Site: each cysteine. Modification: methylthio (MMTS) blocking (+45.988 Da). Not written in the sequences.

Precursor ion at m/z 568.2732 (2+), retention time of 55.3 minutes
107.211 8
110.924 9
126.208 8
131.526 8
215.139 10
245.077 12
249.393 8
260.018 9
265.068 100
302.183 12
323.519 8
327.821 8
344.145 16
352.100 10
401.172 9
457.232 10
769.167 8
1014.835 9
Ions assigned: 265.068 y2, 344.145 b3, 245.077 b2, 457.232 b4, 352.100 y3, 215.139 int(LT)
Candidate sequences:
1) EDVLLTLSPC, 0.99
PTMs: only the fixed ones; Chemical formula: C48H82N10O17S2; Calculated mass: 1134.5301 Da; Bond coverage: 5 of 9; From protein: Pancreatic triacylglycerol lipase (Pnlip, Q6P8U6); Taxon: Mus musculus; Stretches of unproven order: E1-D2, L5-L7, P9-C10

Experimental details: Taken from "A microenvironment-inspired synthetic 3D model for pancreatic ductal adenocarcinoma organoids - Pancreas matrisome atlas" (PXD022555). Source organism: Mus musculus. Sample conditions: strain: C57BL/6; material: pancreas; health: normal; extract: extracellular matrix proteins. The digestion used trypsin. Recorded on Q Exactive HF-X.